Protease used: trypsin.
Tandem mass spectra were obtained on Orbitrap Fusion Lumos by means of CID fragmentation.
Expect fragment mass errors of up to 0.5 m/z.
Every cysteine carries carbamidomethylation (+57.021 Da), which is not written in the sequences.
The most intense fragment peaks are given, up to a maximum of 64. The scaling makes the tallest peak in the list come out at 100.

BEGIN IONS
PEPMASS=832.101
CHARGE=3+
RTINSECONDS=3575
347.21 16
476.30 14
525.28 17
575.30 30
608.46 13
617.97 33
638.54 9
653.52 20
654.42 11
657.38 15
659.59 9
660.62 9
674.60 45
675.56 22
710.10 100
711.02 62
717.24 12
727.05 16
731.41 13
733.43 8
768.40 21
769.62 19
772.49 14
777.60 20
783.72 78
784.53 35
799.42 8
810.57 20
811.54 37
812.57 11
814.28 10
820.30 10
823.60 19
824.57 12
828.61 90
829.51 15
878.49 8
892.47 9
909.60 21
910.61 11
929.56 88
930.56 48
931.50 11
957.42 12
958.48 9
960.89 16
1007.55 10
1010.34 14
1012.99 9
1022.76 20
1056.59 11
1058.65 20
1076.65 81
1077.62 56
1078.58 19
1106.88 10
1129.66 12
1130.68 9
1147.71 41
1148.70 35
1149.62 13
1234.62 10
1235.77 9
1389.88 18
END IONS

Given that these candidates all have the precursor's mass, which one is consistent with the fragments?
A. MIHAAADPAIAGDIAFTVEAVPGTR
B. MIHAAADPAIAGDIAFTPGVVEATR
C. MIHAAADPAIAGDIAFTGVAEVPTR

Option B, MIHAAADPAIAGDIAFTPGVVEATR. For the b and y ions, the match counts are 12 for A, 19 for B and 12 for C.

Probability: 99%
Peak identities:
y(3)	347.21
y(4)	476.30
y(5)	575.30
y(7)	731.41
y(8)	828.61
y(9)	929.56
y(10)	1076.65
y(11)	1147.71
y(14) 2+	717.24
b(9)	878.49
b(13)	1234.62
b(13) 2+	617.97
b(15) 2+	710.10
b(16) 2+	783.72
b(20) 2+	960.89
b(21) 2+	1010.34
y(6)-NH3	657.38
y(8)-H2O	810.57
y(8)-NH3	811.54
y(10)-H2O	1058.65
y(11)-H2O	1129.66
y(6) or b(14) 2+	674.60
y(8)-NH3 isotope	812.57
y(8) isotope	829.51
y(9) isotope	930.56
y(10) isotope	1077.62
y(11)-H2O isotope	1130.68
y(11) isotope	1148.70
b(13) isotope	1235.77